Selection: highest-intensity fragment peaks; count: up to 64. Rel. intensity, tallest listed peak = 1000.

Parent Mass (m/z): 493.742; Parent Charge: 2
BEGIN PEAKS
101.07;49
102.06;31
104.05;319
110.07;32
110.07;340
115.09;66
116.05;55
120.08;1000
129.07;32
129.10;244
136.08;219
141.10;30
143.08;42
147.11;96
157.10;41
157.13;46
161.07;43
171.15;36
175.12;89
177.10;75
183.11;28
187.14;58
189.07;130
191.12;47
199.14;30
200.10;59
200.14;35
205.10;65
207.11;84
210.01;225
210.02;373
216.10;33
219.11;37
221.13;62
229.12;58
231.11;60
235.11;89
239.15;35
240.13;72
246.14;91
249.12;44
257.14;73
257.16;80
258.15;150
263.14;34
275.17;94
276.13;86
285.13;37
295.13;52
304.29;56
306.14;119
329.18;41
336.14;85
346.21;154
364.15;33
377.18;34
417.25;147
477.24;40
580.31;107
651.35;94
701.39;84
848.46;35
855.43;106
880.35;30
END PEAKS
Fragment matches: y1 +K = 147.11 | y2 +Q = 275.17 | y3 +A = 346.21 | y4 +A = 417.25 | y5 +Y = 580.31 | y6 +A = 651.35 | y8 +GF = 855.43 | b2 +MG = 189.07 | b3 +F = 336.14 | y1-H2O = 129.10 | y2-H2O = 257.16 | y2-NH3 = 258.15 | y3-NH3 = 329.18 | a2 = 161.07 | int. AA-CO = 115.09 | int. AA = 143.08 | int. GF-CO = 177.10 | int. FA-CO = 191.12 | int. AQ = 200.10 | int. GF = 205.10 | int. AY-CO = 207.11 | int. FA = 219.11 | int. AY = 235.11 | int. GFA = 276.13 | int. AYA = 306.14 | int. AYAA = 377.18 | imm Q = 101.07 | imm M = 104.05 | imm F = 120.08 | imm Y = 136.08
Candidate sequences:
1) MGFAYAAQK 99%
Modifications: none
Intensity explained: 62%
Cleavages seen: 8 of 8
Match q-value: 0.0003

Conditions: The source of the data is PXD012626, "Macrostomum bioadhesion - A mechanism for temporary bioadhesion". Sample origin: Macrostomum lignano. The study identifies the proteins behind temporary adhesion in the flatworm Macrostomum lignano. Adhesive footprints from intact and tail-amputated worms, deglycosylated tail tissue, and lectin PNA pull-downs with blocked-lectin controls were analysed by LC-MS/MS after digestion with different proteases. Proteolytic enzyme: trypsin. Acquisition: HCD on Q Exactive.